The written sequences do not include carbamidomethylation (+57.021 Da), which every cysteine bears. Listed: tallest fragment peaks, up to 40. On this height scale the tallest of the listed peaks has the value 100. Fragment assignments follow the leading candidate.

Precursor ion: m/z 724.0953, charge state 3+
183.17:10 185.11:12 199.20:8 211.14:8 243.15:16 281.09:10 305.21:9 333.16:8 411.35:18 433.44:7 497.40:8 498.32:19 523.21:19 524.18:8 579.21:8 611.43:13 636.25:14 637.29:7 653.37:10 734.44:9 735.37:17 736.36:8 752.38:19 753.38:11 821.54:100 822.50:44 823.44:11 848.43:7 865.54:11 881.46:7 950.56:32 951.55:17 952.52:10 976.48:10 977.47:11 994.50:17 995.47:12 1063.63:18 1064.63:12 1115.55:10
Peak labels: 185.11 -> y1 | 281.09 -> y2-NH3 | 411.35 -> y3 | 433.44 -> b8++ | 498.32 -> y4 | 523.21 -> b5-NH3 | 524.18 -> b5-NH3 isotope | 611.43 -> y5 | 636.25 -> b6-NH3 | 637.29 -> b6-NH3 isotope | 653.37 -> b6 or y11++ | 734.44 -> b7-H2O | 735.37 -> b7-NH3 | 736.36 -> b7-NH3 isotope | 752.38 -> b7 | 753.38 -> b7 isotope | 821.54 -> y7 | 822.50 -> y7 isotope | 848.43 -> b8-NH3 | 865.54 -> b8 | 950.56 -> y8 | 951.55 -> y8 isotope | 976.48 -> b9-H2O | 977.47 -> b9-NH3 | 994.50 -> b9 | 995.47 -> b9 isotope | 1063.63 -> y9 | 1064.63 -> y9 isotope
Putative IDs: {"QPENALVLELLEPLLSIIR[+10.0083]": "99%"}
Mods: a heavy SILAC label on R19; Neutral mass: 2169.264 Da

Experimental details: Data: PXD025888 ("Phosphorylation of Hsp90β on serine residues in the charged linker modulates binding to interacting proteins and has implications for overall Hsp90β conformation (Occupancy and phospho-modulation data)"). The biological material was derived from Homo sapiens. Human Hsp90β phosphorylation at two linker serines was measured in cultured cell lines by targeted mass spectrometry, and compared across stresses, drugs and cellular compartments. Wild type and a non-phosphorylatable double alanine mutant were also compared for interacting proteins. The spectra were recorded on Orbitrap Fusion. Fragment m/z values are accurate only to about 0.5.